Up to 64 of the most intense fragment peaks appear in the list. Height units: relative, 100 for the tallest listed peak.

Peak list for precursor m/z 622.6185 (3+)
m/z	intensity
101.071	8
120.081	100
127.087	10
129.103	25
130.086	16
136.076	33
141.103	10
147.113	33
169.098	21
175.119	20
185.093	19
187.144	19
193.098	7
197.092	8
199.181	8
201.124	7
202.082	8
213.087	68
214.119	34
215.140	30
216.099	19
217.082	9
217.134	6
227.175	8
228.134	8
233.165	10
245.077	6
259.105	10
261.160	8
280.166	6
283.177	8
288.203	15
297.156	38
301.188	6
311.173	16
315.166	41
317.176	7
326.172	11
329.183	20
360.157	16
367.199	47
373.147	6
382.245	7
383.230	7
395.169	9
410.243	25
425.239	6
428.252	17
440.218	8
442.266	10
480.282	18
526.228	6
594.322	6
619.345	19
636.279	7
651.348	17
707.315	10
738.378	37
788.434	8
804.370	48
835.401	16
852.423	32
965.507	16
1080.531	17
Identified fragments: 175.119 = y1+ +R, 636.279 = y5+, 707.315 = y6+ +A, 804.370 = y7+ +P, 245.077 = b2+ +DE, 217.082 = a2+, 120.081 = immonium F
What it could be:
* DESGADFLNIPAVC[+57.0215]SDR [0.90]
Modifications: carbamidomethylation on C14
Error: +4.0 ppm
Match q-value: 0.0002
Residues whose order the peaks leave open: D1-E2, S3-I10, V13-D16
Probably co-isolated: VNTLIFPDLNSGNIGYK (3+, m/z 622.33): 147.113 = y1+, 214.119 = b2+, 315.166 = b3+, 367.199 = y3+, 428.252 = b4+, 480.282 = y4+, 594.322 = y5+, 651.348 = y6+, 738.378 = y7+, 852.423 = y8+, 965.507 = y9+, 1080.531 = y10+

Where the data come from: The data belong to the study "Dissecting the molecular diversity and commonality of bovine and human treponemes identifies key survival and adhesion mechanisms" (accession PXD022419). Proteins were subjected to digestion with trypsin. The data come from Q Exactive.